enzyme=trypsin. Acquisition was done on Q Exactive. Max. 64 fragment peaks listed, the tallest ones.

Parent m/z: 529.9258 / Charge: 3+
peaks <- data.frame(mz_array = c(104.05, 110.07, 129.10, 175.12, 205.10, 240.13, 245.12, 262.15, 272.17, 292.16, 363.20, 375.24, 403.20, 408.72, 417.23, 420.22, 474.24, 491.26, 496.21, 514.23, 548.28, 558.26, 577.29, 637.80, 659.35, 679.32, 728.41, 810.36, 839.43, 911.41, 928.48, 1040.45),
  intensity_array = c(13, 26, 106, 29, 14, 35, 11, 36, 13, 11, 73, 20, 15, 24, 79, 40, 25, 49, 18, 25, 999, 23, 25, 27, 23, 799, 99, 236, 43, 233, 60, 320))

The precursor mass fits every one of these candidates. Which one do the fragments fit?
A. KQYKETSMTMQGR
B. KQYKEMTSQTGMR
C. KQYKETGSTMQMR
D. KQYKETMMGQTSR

D, that is, KQYKETMMGQTSR. Matched ions (b and y): 5 for A, 5 for B, 5 for C and 10 for D.

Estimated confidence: near certain, 99%
Peak labels: immonium M = 104.05, y1 = 175.12, b2-NH3 = 240.13, y2-NH3 = 245.12, y2 = 262.15, internal YK = 292.16, y3 = 363.20, b3-NH3 = 403.20, b3 = 420.22, y4-NH3 = 474.24, y4 = 491.26, y5 = 548.28, b5-H2O = 659.35, y6 = 679.32, y7 = 810.36, y8 = 911.41, y9 = 1040.45